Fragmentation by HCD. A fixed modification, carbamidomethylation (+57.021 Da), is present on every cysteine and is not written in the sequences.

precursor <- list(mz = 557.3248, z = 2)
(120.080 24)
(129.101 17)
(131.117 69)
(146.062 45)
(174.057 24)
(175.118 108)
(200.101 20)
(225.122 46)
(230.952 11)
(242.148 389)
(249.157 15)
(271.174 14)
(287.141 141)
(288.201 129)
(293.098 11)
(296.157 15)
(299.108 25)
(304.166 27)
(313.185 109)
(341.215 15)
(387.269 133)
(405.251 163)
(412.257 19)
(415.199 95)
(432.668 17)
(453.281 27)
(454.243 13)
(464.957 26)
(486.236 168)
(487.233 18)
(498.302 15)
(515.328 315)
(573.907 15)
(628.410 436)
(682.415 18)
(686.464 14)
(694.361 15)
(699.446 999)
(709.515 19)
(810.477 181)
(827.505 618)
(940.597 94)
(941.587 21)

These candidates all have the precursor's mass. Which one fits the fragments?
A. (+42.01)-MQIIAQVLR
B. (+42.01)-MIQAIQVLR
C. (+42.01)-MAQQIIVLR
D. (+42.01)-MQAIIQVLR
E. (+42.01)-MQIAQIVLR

Answer: B

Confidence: 99%
Assignments: a1 = 146.062; b1 = 174.057; y1 = 175.118; int. QA = 200.101; int. IQ = 242.148; y2-NH3 = 271.174; b2 = 287.141; y2 = 288.201; int. IQA = 313.185; int. IQV = 341.215; y3 = 387.269; b3 = 415.199; b4 = 486.236; y4-NH3 = 498.302; y4 = 515.328; y5 = 628.410; y6-NH3 = 682.415; y6 = 699.446; y7-NH3 = 810.477; y7 = 827.505; y8 = 940.597